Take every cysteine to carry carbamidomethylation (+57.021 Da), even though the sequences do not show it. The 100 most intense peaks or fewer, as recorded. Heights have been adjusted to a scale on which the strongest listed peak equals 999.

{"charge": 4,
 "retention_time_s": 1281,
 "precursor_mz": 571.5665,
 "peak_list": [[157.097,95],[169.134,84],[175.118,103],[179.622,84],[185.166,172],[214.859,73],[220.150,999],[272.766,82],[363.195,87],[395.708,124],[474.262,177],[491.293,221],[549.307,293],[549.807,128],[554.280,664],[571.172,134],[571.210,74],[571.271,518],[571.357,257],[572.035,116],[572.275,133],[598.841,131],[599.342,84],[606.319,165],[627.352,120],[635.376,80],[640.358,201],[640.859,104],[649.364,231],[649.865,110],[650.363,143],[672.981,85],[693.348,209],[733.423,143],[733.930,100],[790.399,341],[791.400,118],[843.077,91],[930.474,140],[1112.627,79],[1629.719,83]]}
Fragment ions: 491.293 (y4), 606.319 (y5), 693.348 (y6), 790.399 (y7), 395.708 (y7 2+), 363.195 (y10 3+), 549.807 (y20 4+), 549.307 (b10 2+), 598.841 (b11 2+), 649.364 (b12 2+), 474.262 (y4-NH3), 640.358 (b12-H2O 2+), 599.342 (b11 2+ isotope), 640.859 (b12-H2O 2+ isotope), 649.865 (b12 2+ isotope), 650.363 (b12 2+ 2nd isotope), 791.400 (y7 isotope)
Likeliest peptide: SGLRIGRIEDVTPVPSDSTRK, 90%
Mods: none
Bonds covered: 8 of 20
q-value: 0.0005
Residues whose order the peaks leave open: G2-D10, P13-V14, S18-K21

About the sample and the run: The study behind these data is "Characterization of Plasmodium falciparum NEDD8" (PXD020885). Sample organism: Saccharomyces cerevisiae. Anti-HA immunoprecipitation from yeast lysates; eluates run briefly into a 12% SDS-PAGE gel, single band excised, reduced, alkylated and trypsin digested in-gel, C18 ZipTip desalted; LC-MS/MS on a Q Exactive HF with HCD fragmentation. Sample conditions: strain: BY4741; material: anti-HA immunoprecipitate of cell lysate; genotype: wild type; treatment: anti-HA immunoprecipitation; medium: YPD; extract: in-gel tryptic digest. The peptides come from proteins digested with trypsin. The instrument was Q Exactive HF, and the fragmentation method was HCD.